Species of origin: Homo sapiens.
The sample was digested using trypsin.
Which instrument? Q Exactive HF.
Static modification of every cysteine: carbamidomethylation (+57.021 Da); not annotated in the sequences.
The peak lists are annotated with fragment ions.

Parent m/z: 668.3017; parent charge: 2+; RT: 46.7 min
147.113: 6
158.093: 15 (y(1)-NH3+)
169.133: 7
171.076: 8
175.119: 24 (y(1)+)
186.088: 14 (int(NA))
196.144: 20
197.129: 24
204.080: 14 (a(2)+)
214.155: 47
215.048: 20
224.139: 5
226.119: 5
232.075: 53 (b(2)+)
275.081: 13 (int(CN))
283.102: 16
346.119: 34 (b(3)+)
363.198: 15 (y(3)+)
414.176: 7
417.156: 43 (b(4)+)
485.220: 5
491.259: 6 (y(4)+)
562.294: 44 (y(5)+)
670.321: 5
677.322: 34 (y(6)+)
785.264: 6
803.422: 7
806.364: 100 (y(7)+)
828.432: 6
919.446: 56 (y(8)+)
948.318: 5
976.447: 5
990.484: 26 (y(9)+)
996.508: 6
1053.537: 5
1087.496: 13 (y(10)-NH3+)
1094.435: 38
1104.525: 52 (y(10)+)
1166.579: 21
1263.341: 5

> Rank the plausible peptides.
- ACNAIEDAQSTR (confidence 99%)